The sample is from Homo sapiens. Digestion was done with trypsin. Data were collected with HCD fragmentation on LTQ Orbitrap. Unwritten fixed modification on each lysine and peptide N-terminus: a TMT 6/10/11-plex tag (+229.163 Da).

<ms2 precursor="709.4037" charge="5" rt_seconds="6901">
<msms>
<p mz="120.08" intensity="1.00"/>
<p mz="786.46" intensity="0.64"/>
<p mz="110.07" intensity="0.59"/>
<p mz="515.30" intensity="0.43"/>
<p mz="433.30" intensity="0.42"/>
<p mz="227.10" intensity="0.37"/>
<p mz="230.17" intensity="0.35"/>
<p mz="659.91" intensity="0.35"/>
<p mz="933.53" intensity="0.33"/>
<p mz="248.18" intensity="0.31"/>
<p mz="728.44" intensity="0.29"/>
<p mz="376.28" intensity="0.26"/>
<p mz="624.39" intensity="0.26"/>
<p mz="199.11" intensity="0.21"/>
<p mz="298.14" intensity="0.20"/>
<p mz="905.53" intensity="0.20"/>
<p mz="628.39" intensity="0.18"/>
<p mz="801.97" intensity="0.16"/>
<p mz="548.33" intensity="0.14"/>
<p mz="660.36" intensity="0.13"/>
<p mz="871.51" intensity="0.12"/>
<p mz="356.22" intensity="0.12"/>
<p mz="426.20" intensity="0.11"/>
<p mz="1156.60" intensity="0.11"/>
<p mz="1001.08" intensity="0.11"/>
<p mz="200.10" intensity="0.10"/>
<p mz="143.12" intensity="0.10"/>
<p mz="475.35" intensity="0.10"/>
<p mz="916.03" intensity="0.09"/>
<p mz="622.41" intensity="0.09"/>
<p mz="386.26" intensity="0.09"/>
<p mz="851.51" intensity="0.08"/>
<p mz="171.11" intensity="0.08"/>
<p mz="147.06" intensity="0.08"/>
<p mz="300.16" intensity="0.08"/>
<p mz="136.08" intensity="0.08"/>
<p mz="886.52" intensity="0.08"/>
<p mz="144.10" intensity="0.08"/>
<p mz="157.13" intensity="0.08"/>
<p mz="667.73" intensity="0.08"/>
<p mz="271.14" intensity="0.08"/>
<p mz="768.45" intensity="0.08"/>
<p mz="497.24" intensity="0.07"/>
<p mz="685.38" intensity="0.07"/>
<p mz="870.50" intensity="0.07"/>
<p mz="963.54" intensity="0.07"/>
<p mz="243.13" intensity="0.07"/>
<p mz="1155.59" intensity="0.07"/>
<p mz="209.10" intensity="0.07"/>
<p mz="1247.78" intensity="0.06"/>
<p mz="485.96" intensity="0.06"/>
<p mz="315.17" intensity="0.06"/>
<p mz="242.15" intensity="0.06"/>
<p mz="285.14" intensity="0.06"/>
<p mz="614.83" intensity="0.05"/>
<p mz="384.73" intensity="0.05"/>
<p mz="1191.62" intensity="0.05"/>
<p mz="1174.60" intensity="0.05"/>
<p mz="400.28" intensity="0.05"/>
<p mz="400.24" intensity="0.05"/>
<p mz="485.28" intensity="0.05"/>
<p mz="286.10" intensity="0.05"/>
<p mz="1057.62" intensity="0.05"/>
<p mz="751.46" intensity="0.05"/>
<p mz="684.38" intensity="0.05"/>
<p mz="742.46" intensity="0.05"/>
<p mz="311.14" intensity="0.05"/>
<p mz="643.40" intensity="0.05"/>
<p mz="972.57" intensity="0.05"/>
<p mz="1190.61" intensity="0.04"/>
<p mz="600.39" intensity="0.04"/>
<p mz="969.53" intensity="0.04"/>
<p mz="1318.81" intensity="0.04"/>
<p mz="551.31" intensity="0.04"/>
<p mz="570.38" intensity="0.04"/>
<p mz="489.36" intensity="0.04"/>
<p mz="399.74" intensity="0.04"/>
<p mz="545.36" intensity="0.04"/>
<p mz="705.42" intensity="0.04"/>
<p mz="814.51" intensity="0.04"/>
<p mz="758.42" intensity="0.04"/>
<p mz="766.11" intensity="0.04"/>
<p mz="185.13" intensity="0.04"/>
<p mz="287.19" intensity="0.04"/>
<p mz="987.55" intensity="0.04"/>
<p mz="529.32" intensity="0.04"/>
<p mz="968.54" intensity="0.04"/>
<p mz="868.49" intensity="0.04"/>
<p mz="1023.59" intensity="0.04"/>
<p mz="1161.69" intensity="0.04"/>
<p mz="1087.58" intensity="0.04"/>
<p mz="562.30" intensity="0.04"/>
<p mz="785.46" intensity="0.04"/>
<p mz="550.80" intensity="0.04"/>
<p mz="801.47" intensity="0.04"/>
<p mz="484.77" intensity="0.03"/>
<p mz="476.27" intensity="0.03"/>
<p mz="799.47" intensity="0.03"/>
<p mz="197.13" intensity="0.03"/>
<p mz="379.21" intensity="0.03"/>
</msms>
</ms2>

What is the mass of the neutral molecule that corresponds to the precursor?
(m/z − 1.00728) × 5 = 3541.982 Da.

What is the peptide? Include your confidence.
GVEITGFPEAQALGLEVFHAGTALKN[Deamidated]GK
P(correct): 0.99

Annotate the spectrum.
- y1, 376.28
- y2, 433.30
- y3, 548.33
- y6++, 545.36
- y8, 1247.78
- y8++, 624.39
- y9, 1318.81
- y9++, 659.91
- y10++, 728.44
- y10+++, 485.96
- y11++, 801.97
- y12++, 851.51
- y13++, 916.03
- y14++, 972.57
- y15++, 1001.08
- y15+++, 667.73
- y16++, 1057.62
- y16+++, 705.42
- b1, 287.19
- b2, 386.26
- b3, 515.30
- b4, 628.39
- b6, 786.46
- b7, 933.53
- b6-H2O, 768.45
- a4, 600.39
- a7, 905.53
- int LG-CO, 143.12
- int AL-CO, 157.13
- int LG, 171.11
- int AL, 185.13
- int PE-CO, 199.11
- int AQ, 200.10
- int HA, 209.10
- int PE, 227.10
- int ALG, 242.15
- int EI, 243.13
- int AQA, 271.14
- int FH, 285.14
- int PEA, 298.14
- int GLE, 300.16
- int PEAQ, 426.20
- int PEAQA, 497.24
- int LKN[Deamidated]G, 643.40
- imm H, 110.07
- imm F, 120.08
- intact tag, 230.17

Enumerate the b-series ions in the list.
b1, b2, b3, b4, b6 and b7.

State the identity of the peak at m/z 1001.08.
What appears at m/z 1001.08 is y15++, namely the last 15 residues (GLEVFHAGTALKNGK), charge 2+.